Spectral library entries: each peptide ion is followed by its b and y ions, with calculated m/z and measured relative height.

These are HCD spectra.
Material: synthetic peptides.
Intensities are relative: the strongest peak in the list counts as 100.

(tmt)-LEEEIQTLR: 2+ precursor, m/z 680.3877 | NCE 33
[175.119:100] [y1+]  [288.203:12] [y2+]
[343.254:42] [b1+]  [389.251:8] [y3+]
[472.297:28] [b2+]  [517.309:6] [y4+]
[601.339:18] [b3+]  [630.393:26] [y5+]
[730.382:44] [b4+]  [759.436:11] [y6+]
[843.466:21] [b5+]  [888.479:12] [y7+]
[971.525:16] [b6+]  [1017.521:18] [y8+]
[1072.572:10] [b7+]  [1185.656:7] [b8+]

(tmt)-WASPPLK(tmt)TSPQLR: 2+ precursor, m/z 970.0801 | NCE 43
[175.119:35] [y1+]  [288.203:7] [y2+]
[416.250:100] [b1+]  [487.287:64] [b2+]
[513.314:27] [y4+]  [574.319:38] [b3+]
[600.346:13] [y5+]  [619.887:3] [b7++]
[634.898:6] [y9++]  [670.411:2] [b8++]
[683.424:7] [y10++]  [701.394:9] [y6+]
[713.927:2] [b9++]  [881.508:3] [b6+]
[1058.652:3] [y7+]  [1268.789:6] [y9+]
[1365.842:14] [y10+]  [1452.874:5] [y11+]
[1523.911:6] [y12+]

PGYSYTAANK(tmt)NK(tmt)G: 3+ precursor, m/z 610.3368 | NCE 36
[155.081:75] [b2+]  [318.145:30] [b3+]
[405.177:20] [b4+]  [452.803:10] [y4++]
[509.824:15] [y5++]  [545.343:45] [y6++]
[580.861:70] [y7++]  [631.385:100] [y8++]
[712.917:80] [y9++]  [756.433:75] [y10++]
[837.964:35] [y11++]  [866.475:75] [y12++]
[1089.678:10] [y6+]

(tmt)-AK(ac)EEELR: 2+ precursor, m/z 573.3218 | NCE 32
[175.119:34] [y1+]  [288.203:100] [y2+]
[301.207:6] [b1+]  [417.246:13] [y3+]
[429.724:6] [b5++]  [471.313:8] [b2+]
[546.288:13] [y4+]  [600.355:20] [b3+]
[729.398:24] [b4+]  [845.436:7] [y6+]
[858.441:91] [b5+]  [971.525:21] [b6+]

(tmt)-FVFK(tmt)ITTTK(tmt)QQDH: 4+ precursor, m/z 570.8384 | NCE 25
[156.077:49] [y1+]  [271.104:14] [y2+]
[399.162:3] [y3+]  [442.743:2] [y5++]
[490.820:5] [b4++]  [493.267:2] [y6++]
[527.221:2] [y4+]  [543.791:2] [y7++]
[547.362:6] [b5++]  [553.326:9] [y10+++]
[585.378:21] [b9+++]  [594.315:1] [y8++]
[597.886:2] [b6++]  [602.349:2] [y11+++]
[628.064:20] [b10+++]  [635.372:2] [y12+++]
[670.750:28] [b11+++]  [709.092:100] [b12+++]

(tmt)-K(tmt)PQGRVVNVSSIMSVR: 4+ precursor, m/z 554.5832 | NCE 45
[175.119:100] [y1+]  [274.187:6] [y2+]
[294.218:19] [b1++]  [342.559:9] [b5+++]
[361.219:15] [y3+]  [406.773:12] [b3++]
[408.604:3] [b7+++]  [435.284:8] [b4++]
[446.619:14] [b8+++]  [479.642:2] [b9+++]
[492.260:19] [y4+]  [508.652:4] [b10+++]
[513.335:5] [b5++]  [587.428:11] [b1+]
[605.344:8] [y5+]  [669.424:11] [b8++]
[692.376:12] [y6+]  [762.475:4] [b10++]
[779.408:17] [y7+]  [805.991:8] [b11++]
[814.949:6] [y15++]  [878.476:5] [y8+]
[992.519:5] [y9+]  [1091.588:3] [y10+]
[1190.656:2] [y11+]

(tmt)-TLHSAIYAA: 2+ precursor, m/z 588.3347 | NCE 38
[161.092:7] [y2+]  [324.155:3] [y3+]
[331.218:5] [b1+]  [334.700:86] [b4++]
[370.219:100] [b5++]  [426.761:21] [b6++]
[444.302:20] [b2+]  [508.292:2] [b7++]
[543.811:1] [b8++]  [581.361:12] [b3+]
[668.393:11] [b4+]  [739.430:21] [b5+]
[852.514:8] [b6+]

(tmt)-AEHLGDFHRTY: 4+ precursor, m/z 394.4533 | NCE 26
[182.081:7] [y1+]  [283.129:6] [y2+]
[284.158:47] [b3++]  [288.648:35] [y4++]
[301.207:16] [b1+]  [340.700:10] [b4++]
[362.182:55] [y5++]  [369.211:14] [b5++]
[382.521:6] [y9+++]  [419.696:5] [y6++]
[426.724:97] [b6++]  [430.250:100] [b2+]
[431.561:3] [b9+++]  [439.230:41] [y3+]
[448.206:32] [y7++]  [465.244:3] [b10+++]
[504.749:24] [y8++]  [567.309:71] [b3+]
[573.278:2] [y9++]  [576.289:44] [y4+]
[723.357:10] [y5+]  [838.384:6] [y6+]
[852.441:3] [b6+]  [895.406:15] [y7+]